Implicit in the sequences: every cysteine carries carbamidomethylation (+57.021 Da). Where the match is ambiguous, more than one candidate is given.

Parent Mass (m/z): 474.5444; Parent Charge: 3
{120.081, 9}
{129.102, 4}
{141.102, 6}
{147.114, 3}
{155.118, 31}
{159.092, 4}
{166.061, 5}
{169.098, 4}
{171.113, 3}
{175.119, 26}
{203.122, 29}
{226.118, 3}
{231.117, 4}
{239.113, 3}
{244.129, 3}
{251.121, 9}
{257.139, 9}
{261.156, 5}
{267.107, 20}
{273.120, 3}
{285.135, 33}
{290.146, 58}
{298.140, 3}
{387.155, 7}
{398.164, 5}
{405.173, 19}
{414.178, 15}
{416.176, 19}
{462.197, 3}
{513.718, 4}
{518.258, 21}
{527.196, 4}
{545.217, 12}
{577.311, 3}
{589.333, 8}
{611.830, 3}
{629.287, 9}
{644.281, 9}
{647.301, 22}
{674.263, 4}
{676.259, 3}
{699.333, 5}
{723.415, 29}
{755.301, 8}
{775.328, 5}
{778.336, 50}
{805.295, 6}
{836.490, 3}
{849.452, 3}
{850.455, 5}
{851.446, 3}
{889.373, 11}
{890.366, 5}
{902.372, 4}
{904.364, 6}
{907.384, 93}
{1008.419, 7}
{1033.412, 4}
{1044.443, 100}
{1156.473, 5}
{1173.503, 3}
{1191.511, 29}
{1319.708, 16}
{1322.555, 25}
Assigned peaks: 175.119 = y1 +R, 290.146 = y2 +D, 405.173 = y3 +D, 518.258 = y4 +L, 647.301 = y5 +E, 778.336 = y6 +M, 907.384 = y7 +E, 1044.443 = y8 +H, 1191.511 = y9 +F, 1322.555 = y10 +M, 231.117 = b2 +VM, 644.281 = b5 +FHE, 775.328 = b6 +M, 904.364 = b7 +E, 273.120 = y2-NH3, 251.121 = y4-NH3++, 629.287 = y5-H2O, 889.373 = y7-H2O, 890.366 = y7-NH3, 513.718 = y8-H2O++, 1173.503 = y9-H2O, 203.122 = a2, 239.113 = internal HE-CO, 257.139 = internal FH-CO, 267.107 = internal HE, 285.135 = internal FH, 414.178 = internal FHE, 416.176 = internal MFH, 527.196 = internal HEME, 545.217 = internal MFHE, 120.081 = immonium F
ID: VMFHEMELDDR
Estimated confidence: secure
Close rivals: n/a
Elemental formula: C60H92N16O20S2
Precursor error: -0.1 ppm
Bonds covered: 10 of 10

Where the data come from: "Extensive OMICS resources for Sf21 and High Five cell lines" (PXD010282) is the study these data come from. The study covers Spodoptera frugiperda and Trichoplusia ni. The sample: strain: High Five; material: cells; extract: tryptic peptides, high pH reversed-phase prefractionated; method: MaxQuant Andromeda peak list, HCD FTMS. Digestion was done with trypsin. Charge deconvolution was applied to those fragments whose charge was readable.